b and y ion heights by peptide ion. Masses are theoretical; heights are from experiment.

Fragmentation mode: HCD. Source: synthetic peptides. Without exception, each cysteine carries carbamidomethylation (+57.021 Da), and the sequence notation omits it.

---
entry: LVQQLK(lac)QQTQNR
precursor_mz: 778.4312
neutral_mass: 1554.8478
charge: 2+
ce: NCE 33
msms:
- {mz: 175.119, intensity: 0.22, annotation: "y1"}
- {mz: 213.160, intensity: 0.17, annotation: "b2"}
- {mz: 289.162, intensity: 0.16, annotation: "y2"}
- {mz: 341.218, intensity: 0.19, annotation: "b3"}
- {mz: 417.220, intensity: 0.16, annotation: "y3"}
- {mz: 469.277, intensity: 0.15, annotation: "b4"}
- {mz: 487.754, intensity: 0.02, annotation: "y7 2+"}
- {mz: 518.268, intensity: 0.34, annotation: "y4"}
- {mz: 570.325, intensity: 0.05, annotation: "b9 2+"}
- {mz: 582.361, intensity: 0.08, annotation: "b5"}
- {mz: 646.327, intensity: 0.42, annotation: "y5"}
- {mz: 774.385, intensity: 0.76, annotation: "y6"}
- {mz: 782.477, intensity: 0.04, annotation: "b6"}
- {mz: 974.501, intensity: 1.00, annotation: "y7"}
- {mz: 1087.585, intensity: 0.64, annotation: "y8"}
- {mz: 1215.644, intensity: 0.59, annotation: "y9"}
- {mz: 1343.703, intensity: 0.27, annotation: "y10"}

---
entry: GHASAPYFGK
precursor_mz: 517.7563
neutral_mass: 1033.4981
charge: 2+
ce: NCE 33
msms:
- {mz: 147.113, intensity: 0.50, annotation: "y1"}
- {mz: 195.088, intensity: 1.00, annotation: "b2"}
- {mz: 204.134, intensity: 0.31, annotation: "y2"}
- {mz: 261.127, intensity: 0.11, annotation: "b6 2+"}
- {mz: 266.125, intensity: 0.22, annotation: "b3"}
- {mz: 351.203, intensity: 0.23, annotation: "y3"}
- {mz: 353.157, intensity: 0.04, annotation: "b4"}
- {mz: 424.194, intensity: 0.10, annotation: "b5"}
- {mz: 514.266, intensity: 0.03, annotation: "y4"}
- {mz: 611.319, intensity: 0.22, annotation: "y5"}
- {mz: 682.356, intensity: 0.05, annotation: "y6"}
- {mz: 684.310, intensity: 0.05, annotation: "b7"}
- {mz: 769.388, intensity: 0.04, annotation: "y7"}
- {mz: 840.425, intensity: 0.13, annotation: "y8"}

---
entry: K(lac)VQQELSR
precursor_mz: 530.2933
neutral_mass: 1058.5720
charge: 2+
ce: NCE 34
msms:
- {mz: 175.119, intensity: 0.45, annotation: "y1"}
- {mz: 262.151, intensity: 0.08, annotation: "y2"}
- {mz: 300.192, intensity: 0.16, annotation: "b2"}
- {mz: 375.235, intensity: 0.12, annotation: "y3"}
- {mz: 428.250, intensity: 0.08, annotation: "b3"}
- {mz: 504.278, intensity: 0.15, annotation: "y4"}
- {mz: 632.336, intensity: 0.30, annotation: "y5"}
- {mz: 760.395, intensity: 1.00, annotation: "y6"}
- {mz: 859.463, intensity: 0.33, annotation: "y7"}

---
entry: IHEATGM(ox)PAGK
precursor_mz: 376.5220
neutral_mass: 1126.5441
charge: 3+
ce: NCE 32
msms:
- {mz: 147.113, intensity: 0.04, annotation: "y1"}
- {mz: 186.616, intensity: 0.18, annotation: "y4 2+"}
- {mz: 190.600, intensity: 0.01, annotation: "b3 2+"}
- {mz: 204.134, intensity: 0.32, annotation: "y2"}
- {mz: 226.119, intensity: 0.08, annotation: "b4 2+"}
- {mz: 251.150, intensity: 0.13, annotation: "b2"}
- {mz: 260.133, intensity: 0.02, annotation: "y5 2+"}
- {mz: 275.171, intensity: 0.25, annotation: "y3"}
- {mz: 276.642, intensity: 0.01, annotation: "b5 2+"}
- {mz: 288.644, intensity: 0.01, annotation: "y6 2+"}
- {mz: 305.153, intensity: 0.02, annotation: "b6 2+"}
- {mz: 339.168, intensity: 0.01, annotation: "y7 2+"}
- {mz: 372.224, intensity: 1.00, annotation: "y4"}
- {mz: 378.671, intensity: 0.01, annotation: "b7 2+"}
- {mz: 380.193, intensity: 0.10, annotation: "b3"}
- {mz: 451.230, intensity: 0.06, annotation: "b4"}
- {mz: 462.716, intensity: 0.01, annotation: "b9 2+"}
- {mz: 491.227, intensity: 0.01, annotation: "b10 2+"}
- {mz: 507.737, intensity: 0.01, annotation: "y10 2+"}
- {mz: 519.260, intensity: 0.02, annotation: "y5"}
- {mz: 552.278, intensity: 0.03, annotation: "b5"}
- {mz: 576.281, intensity: 0.03, annotation: "y6"}
- {mz: 609.299, intensity: 0.55, annotation: "b6"}
- {mz: 677.329, intensity: 0.01, annotation: "y7"}
- {mz: 748.366, intensity: 0.01, annotation: "y8"}
- {mz: 756.334, intensity: 0.05, annotation: "b7"}

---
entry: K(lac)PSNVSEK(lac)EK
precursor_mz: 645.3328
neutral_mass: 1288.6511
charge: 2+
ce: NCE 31
msms:
- {mz: 147.113, intensity: 1.00, annotation: "y1"}
- {mz: 276.155, intensity: 0.72, annotation: "y2"}
- {mz: 298.176, intensity: 0.44, annotation: "b2"}
- {mz: 385.208, intensity: 0.41, annotation: "b3"}
- {mz: 453.232, intensity: 0.01, annotation: "y7 2+"}
- {mz: 476.271, intensity: 0.18, annotation: "y3"}
- {mz: 499.251, intensity: 0.09, annotation: "b4"}
- {mz: 545.275, intensity: 0.47, annotation: "y9 2+"}
- {mz: 598.320, intensity: 0.15, annotation: "b5"}
- {mz: 692.346, intensity: 0.29, annotation: "y5"}
- {mz: 791.415, intensity: 0.23, annotation: "y6"}
- {mz: 905.457, intensity: 0.15, annotation: "y7"}
- {mz: 992.490, intensity: 0.37, annotation: "y8"}
- {mz: 1014.510, intensity: 0.07, annotation: "b8"}
- {mz: 1089.542, intensity: 0.84, annotation: "y9"}

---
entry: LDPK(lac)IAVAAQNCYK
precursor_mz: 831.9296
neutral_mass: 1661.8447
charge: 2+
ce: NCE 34
msms:
- {mz: 147.113, intensity: 1.00, annotation: "y1"}
- {mz: 229.118, intensity: 0.72, annotation: "b2"}
- {mz: 310.176, intensity: 0.25, annotation: "y2"}
- {mz: 326.171, intensity: 0.20, annotation: "b3"}
- {mz: 526.287, intensity: 0.38, annotation: "b4"}
- {mz: 639.371, intensity: 0.24, annotation: "b5"}
- {mz: 710.408, intensity: 0.31, annotation: "b6"}

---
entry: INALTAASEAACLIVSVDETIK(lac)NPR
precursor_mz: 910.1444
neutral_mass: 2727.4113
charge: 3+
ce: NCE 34
msms:
- {mz: 175.119, intensity: 0.18, annotation: "y1"}
- {mz: 228.134, intensity: 0.32, annotation: "b2"}
- {mz: 272.172, intensity: 0.51, annotation: "y2"}
- {mz: 299.171, intensity: 0.48, annotation: "b3"}
- {mz: 386.215, intensity: 0.61, annotation: "y3"}
- {mz: 412.255, intensity: 0.07, annotation: "b4"}
- {mz: 513.303, intensity: 0.05, annotation: "b5"}
- {mz: 584.340, intensity: 0.08, annotation: "b6"}
- {mz: 586.331, intensity: 0.53, annotation: "y4"}
- {mz: 655.377, intensity: 0.09, annotation: "b7"}
- {mz: 699.415, intensity: 0.28, annotation: "y5"}
- {mz: 742.409, intensity: 0.03, annotation: "b8"}
- {mz: 800.462, intensity: 0.34, annotation: "y6"}
- {mz: 871.452, intensity: 0.07, annotation: "b9"}
- {mz: 929.505, intensity: 0.41, annotation: "y7"}
- {mz: 942.489, intensity: 0.12, annotation: "b10"}
- {mz: 1013.526, intensity: 0.11, annotation: "b11"}
- {mz: 1044.532, intensity: 0.95, annotation: "y8"}
- {mz: 1073.046, intensity: 0.95, annotation: "y19 2+"}
- {mz: 1143.600, intensity: 0.36, annotation: "y9"}
- {mz: 1172.109, intensity: 0.36, annotation: "b22 2+"}
- {mz: 1229.131, intensity: 0.01, annotation: "b23 2+"}
- {mz: 1230.632, intensity: 1.00, annotation: "y10"}
- {mz: 1329.701, intensity: 0.67, annotation: "y11"}
- {mz: 1442.785, intensity: 0.17, annotation: "y12"}
- {mz: 1555.869, intensity: 0.04, annotation: "y13"}

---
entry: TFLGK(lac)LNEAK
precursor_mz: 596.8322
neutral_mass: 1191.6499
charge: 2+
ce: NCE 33
msms:
- {mz: 147.113, intensity: 0.08, annotation: "y1"}
- {mz: 218.150, intensity: 0.11, annotation: "y2"}
- {mz: 249.123, intensity: 0.65, annotation: "b2"}
- {mz: 347.193, intensity: 0.05, annotation: "y3"}
- {mz: 362.207, intensity: 0.03, annotation: "b3"}
- {mz: 387.721, intensity: 0.02, annotation: "y6 2+"}
- {mz: 416.232, intensity: 0.01, annotation: "y7 2+"}
- {mz: 419.229, intensity: 0.01, annotation: "b4"}
- {mz: 461.235, intensity: 0.23, annotation: "y4"}
- {mz: 472.774, intensity: 0.06, annotation: "y8 2+"}
- {mz: 546.308, intensity: 0.01, annotation: "y9 2+"}
- {mz: 574.320, intensity: 0.26, annotation: "y5"}
- {mz: 619.345, intensity: 0.01, annotation: "b5"}
- {mz: 774.436, intensity: 0.14, annotation: "y6"}
- {mz: 831.457, intensity: 1.00, annotation: "y7"}
- {mz: 944.541, intensity: 0.86, annotation: "y8"}
- {mz: 1091.609, intensity: 0.03, annotation: "y9"}

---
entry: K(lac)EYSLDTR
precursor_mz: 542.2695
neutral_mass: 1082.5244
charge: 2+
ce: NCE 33
msms:
- {mz: 175.119, intensity: 0.12, annotation: "y1"}
- {mz: 276.167, intensity: 0.85, annotation: "y2"}
- {mz: 330.166, intensity: 0.33, annotation: "b2"}
- {mz: 391.194, intensity: 0.07, annotation: "y3"}
- {mz: 493.229, intensity: 0.11, annotation: "b3"}
- {mz: 504.278, intensity: 0.08, annotation: "y4"}
- {mz: 580.261, intensity: 0.01, annotation: "b4"}
- {mz: 591.310, intensity: 0.30, annotation: "y5"}
- {mz: 754.373, intensity: 1.00, annotation: "y6"}
- {mz: 808.372, intensity: 0.02, annotation: "b6"}
- {mz: 883.416, intensity: 0.38, annotation: "y7"}

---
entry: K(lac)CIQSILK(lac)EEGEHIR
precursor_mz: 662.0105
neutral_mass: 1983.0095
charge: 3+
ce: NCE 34
msms:
- {mz: 175.119, intensity: 0.40, annotation: "y1"}
- {mz: 213.135, intensity: 0.05, annotation: "y3 2+"}
- {mz: 288.203, intensity: 0.11, annotation: "y2"}
- {mz: 306.167, intensity: 0.06, annotation: "y5 2+"}
- {mz: 370.688, intensity: 0.02, annotation: "y6 2+"}
- {mz: 425.262, intensity: 0.22, annotation: "y3"}
- {mz: 535.267, intensity: 0.15, annotation: "y8 2+"}
- {mz: 554.305, intensity: 0.05, annotation: "y4"}
- {mz: 591.809, intensity: 0.12, annotation: "y9 2+"}
- {mz: 611.326, intensity: 0.53, annotation: "y5"}
- {mz: 691.867, intensity: 0.07, annotation: "y11 2+"}
- {mz: 740.369, intensity: 0.57, annotation: "y6"}
- {mz: 755.897, intensity: 0.03, annotation: "y12 2+"}
- {mz: 869.411, intensity: 1.00, annotation: "y7"}
- {mz: 1069.527, intensity: 0.72, annotation: "y8"}
- {mz: 1182.611, intensity: 0.50, annotation: "y9"}
- {mz: 1295.695, intensity: 0.07, annotation: "y10"}
- {mz: 1382.727, intensity: 0.18, annotation: "y11"}
- {mz: 1510.786, intensity: 0.03, annotation: "y12"}

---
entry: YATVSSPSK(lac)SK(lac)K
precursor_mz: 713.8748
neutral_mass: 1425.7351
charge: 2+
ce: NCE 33
msms:
- {mz: 147.113, intensity: 0.87, annotation: "y1"}
- {mz: 235.108, intensity: 0.39, annotation: "b2"}
- {mz: 336.155, intensity: 0.32, annotation: "b3"}
- {mz: 347.229, intensity: 0.08, annotation: "y2"}
- {mz: 409.735, intensity: 0.17, annotation: "y6 2+"}
- {mz: 434.261, intensity: 0.20, annotation: "y3"}
- {mz: 596.825, intensity: 0.10, annotation: "y10 2+"}
- {mz: 818.462, intensity: 0.74, annotation: "y6"}
- {mz: 905.494, intensity: 0.26, annotation: "y7"}
- {mz: 992.526, intensity: 1.00, annotation: "y8"}
- {mz: 1091.594, intensity: 0.20, annotation: "y9"}
- {mz: 1192.642, intensity: 0.21, annotation: "y10"}

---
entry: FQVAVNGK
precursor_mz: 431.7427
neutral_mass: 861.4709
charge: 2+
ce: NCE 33
msms:
- {mz: 147.113, intensity: 0.43, annotation: "y1"}
- {mz: 204.134, intensity: 0.47, annotation: "y2"}
- {mz: 276.134, intensity: 0.63, annotation: "b2"}
- {mz: 318.177, intensity: 1.00, annotation: "y3"}
- {mz: 375.203, intensity: 0.10, annotation: "b3"}
- {mz: 417.246, intensity: 0.38, annotation: "y4"}
- {mz: 488.283, intensity: 0.50, annotation: "y5"}
- {mz: 545.308, intensity: 0.04, annotation: "b5"}
- {mz: 587.351, intensity: 0.88, annotation: "y6"}
- {mz: 715.410, intensity: 0.06, annotation: "y7"}

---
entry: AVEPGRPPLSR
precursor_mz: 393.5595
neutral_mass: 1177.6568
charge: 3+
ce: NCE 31
msms:
- {mz: 171.113, intensity: 0.30, annotation: "b2"}
- {mz: 175.119, intensity: 0.55, annotation: "y1"}
- {mz: 236.648, intensity: 0.01, annotation: "y4 2+"}
- {mz: 262.151, intensity: 0.03, annotation: "y2"}
- {mz: 285.174, intensity: 0.09, annotation: "y5 2+"}
- {mz: 300.155, intensity: 0.05, annotation: "b3"}
- {mz: 391.735, intensity: 0.09, annotation: "y7 2+"}
- {mz: 397.208, intensity: 0.03, annotation: "b4"}
- {mz: 440.262, intensity: 1.00, annotation: "y8 2+"}
- {mz: 459.264, intensity: 0.01, annotation: "b9 2+"}
- {mz: 472.288, intensity: 0.03, annotation: "y4"}
- {mz: 504.783, intensity: 0.48, annotation: "y9 2+"}
- {mz: 554.317, intensity: 0.04, annotation: "y10 2+"}
- {mz: 569.341, intensity: 0.11, annotation: "y5"}

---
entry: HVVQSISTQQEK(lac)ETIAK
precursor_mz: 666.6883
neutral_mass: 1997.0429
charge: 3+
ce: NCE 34
msms:
- {mz: 147.113, intensity: 0.35, annotation: "y1"}
- {mz: 218.150, intensity: 0.60, annotation: "y2"}
- {mz: 232.634, intensity: 0.12, annotation: "b4 2+"}
- {mz: 237.135, intensity: 0.65, annotation: "b2"}
- {mz: 276.150, intensity: 0.09, annotation: "b5 2+"}
- {mz: 331.234, intensity: 0.22, annotation: "y3"}
- {mz: 332.692, intensity: 0.06, annotation: "b6 2+"}
- {mz: 336.203, intensity: 0.32, annotation: "b3"}
- {mz: 376.208, intensity: 0.16, annotation: "b7 2+"}
- {mz: 381.224, intensity: 0.02, annotation: "y6 2+"}
- {mz: 432.282, intensity: 0.38, annotation: "y4"}
- {mz: 464.262, intensity: 0.47, annotation: "b4"}
- {mz: 551.294, intensity: 1.00, annotation: "b5"}
- {mz: 554.791, intensity: 0.03, annotation: "b10 2+"}
- {mz: 561.324, intensity: 0.38, annotation: "y5"}
- {mz: 664.378, intensity: 0.40, annotation: "b6"}
- {mz: 751.410, intensity: 0.23, annotation: "b7"}
- {mz: 761.440, intensity: 0.52, annotation: "y6"}
- {mz: 831.931, intensity: 0.02, annotation: "y14 2+"}
- {mz: 852.457, intensity: 0.09, annotation: "b8"}
- {mz: 890.483, intensity: 0.58, annotation: "y7"}
- {mz: 980.516, intensity: 0.10, annotation: "b9"}
- {mz: 1018.542, intensity: 0.58, annotation: "y8"}
- {mz: 1108.575, intensity: 0.05, annotation: "b10"}
- {mz: 1146.600, intensity: 0.16, annotation: "y9"}
- {mz: 1237.617, intensity: 0.11, annotation: "b11"}
- {mz: 1247.648, intensity: 0.08, annotation: "y10"}
- {mz: 1334.680, intensity: 0.16, annotation: "y11"}